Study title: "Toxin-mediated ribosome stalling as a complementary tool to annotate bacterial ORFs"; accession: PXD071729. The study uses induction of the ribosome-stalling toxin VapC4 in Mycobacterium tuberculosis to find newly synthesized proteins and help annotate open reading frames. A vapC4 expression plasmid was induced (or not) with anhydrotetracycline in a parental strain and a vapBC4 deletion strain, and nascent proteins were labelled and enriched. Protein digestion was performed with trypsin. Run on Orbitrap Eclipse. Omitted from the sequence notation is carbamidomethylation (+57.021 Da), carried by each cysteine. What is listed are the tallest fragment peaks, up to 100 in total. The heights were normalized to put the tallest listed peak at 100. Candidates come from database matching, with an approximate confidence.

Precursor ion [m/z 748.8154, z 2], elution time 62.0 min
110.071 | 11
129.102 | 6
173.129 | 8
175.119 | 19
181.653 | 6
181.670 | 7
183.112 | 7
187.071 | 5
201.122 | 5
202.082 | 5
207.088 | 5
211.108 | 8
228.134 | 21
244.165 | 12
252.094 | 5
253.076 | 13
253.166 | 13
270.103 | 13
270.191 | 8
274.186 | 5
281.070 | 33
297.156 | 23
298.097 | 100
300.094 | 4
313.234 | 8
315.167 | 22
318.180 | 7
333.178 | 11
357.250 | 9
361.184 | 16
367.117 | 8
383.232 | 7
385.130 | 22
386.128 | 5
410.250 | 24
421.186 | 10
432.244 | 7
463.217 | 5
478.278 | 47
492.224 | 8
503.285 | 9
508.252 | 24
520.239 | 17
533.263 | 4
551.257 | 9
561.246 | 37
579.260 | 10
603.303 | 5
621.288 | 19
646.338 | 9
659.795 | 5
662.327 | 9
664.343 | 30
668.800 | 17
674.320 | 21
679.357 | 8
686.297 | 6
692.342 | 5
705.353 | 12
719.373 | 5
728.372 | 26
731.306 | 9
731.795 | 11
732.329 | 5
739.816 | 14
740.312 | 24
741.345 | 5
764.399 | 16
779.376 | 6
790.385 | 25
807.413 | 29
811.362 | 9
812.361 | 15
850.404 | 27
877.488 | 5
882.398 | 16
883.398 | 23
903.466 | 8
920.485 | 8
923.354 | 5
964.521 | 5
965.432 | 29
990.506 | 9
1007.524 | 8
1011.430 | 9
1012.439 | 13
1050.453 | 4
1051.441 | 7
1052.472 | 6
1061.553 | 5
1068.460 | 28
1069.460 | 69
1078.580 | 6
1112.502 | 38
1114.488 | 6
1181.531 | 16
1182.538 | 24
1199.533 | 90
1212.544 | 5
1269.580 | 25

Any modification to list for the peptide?
The answer is no.

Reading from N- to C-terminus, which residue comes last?
That is arginine (R).

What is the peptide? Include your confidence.
CHSFDADADGFVR, 0.99

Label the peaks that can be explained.
298.097 b2
1199.533 y11
478.278 y4
1112.502 y10
664.343 y6
965.432 y9
850.404 y8
740.312 prec-H2O²⁺ iso1
385.130 b3
175.119 y1
668.800 y12²⁺
1181.531 y11-H2O
739.816 prec-H2O²⁺
270.103 a2
110.071 immonium H
367.117 b3-H2O
779.376 y7
659.795 y12-H2O²⁺
274.186 y2

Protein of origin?
Probable multifunctional mycocerosic acid synthase membrane-associated Mas (mas, I6Y231), residues 228 to 240.

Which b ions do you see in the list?
b2 and b3.